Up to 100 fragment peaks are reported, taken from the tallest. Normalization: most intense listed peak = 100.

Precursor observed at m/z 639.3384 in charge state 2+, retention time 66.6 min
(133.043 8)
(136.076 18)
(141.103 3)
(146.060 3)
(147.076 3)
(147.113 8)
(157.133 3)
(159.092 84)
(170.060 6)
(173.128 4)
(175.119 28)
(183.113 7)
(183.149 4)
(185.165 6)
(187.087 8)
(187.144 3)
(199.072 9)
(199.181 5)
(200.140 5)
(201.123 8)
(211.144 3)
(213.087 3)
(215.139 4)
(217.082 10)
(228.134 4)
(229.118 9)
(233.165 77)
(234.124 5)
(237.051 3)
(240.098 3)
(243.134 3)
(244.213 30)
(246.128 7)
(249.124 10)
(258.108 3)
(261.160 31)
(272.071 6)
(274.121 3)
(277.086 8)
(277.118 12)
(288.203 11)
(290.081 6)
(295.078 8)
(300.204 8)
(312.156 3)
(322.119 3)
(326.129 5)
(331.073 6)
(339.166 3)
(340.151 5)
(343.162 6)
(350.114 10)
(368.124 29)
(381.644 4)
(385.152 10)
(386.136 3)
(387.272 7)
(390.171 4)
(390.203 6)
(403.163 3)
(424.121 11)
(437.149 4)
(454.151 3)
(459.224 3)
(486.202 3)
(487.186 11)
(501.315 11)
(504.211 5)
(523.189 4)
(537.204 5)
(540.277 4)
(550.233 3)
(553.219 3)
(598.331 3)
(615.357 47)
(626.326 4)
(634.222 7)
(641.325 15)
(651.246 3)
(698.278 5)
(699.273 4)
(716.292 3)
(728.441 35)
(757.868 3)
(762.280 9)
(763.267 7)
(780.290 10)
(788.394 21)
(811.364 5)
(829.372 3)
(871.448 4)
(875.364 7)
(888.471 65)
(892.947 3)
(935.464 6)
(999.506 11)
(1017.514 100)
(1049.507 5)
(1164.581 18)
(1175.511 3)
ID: LFEC(cam)INNVIR
ID confidence: 99%
Mods: carbamidomethylation on C4
Backbone bonds with an ion: 9 of 9
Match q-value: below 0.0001
Protein: Ras guanine nucleotide exchange factor, putative (EHI_143100, C4MAJ3)
Location: 707-716
Neutral mass: 1276.662 Da
Residues the ladder does not order: none
Fragment assignments:
- y8, 1017.514
- a2, 233.165
- y7, 888.471
- y5, 615.357
- y6, 728.441
- b2, 261.160
- y1, 175.119
- y9, 1164.581
- int(FE), 277.118
- y4, 501.315
- y8-H2O, 999.506
- y2, 288.203
- int(FE-CO), 249.124
- int(EC(cam)I-H2O), 385.152
- immonium C(cam), 133.043
- int(C(cam)I-CO), 246.128
- y3, 387.272
- int(EC(cam)), 290.081
- b3, 390.203
- int(EC(cam)-H2O), 272.071
- int(IN-CO), 200.140
- int(FEC(cam)), 437.149
- int(IN), 228.134
- y7-NH3, 871.448
- b4, 550.233
- y5-NH3, 598.331
- int(C(cam)I), 274.121
- int(EC(cam)I), 403.163

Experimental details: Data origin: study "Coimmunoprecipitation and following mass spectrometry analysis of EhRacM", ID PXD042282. Origin (species): Entamoeba histolytica HM-1:IMSS. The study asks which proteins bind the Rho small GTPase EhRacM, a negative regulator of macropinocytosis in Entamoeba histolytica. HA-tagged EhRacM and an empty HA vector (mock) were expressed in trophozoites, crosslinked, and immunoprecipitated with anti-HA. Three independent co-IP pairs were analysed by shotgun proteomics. Experimental condition: strain: HM-1:IMSS; material: trophozoites; genotype: HA-EhRacM overexpression; treatment: DSP crosslinking; medium: BIS medium; extract: anti-HA co-immunoprecipitation eluate. Protease: trypsin. The mass spectrometer used for acquisition was Orbitrap Fusion Lumos.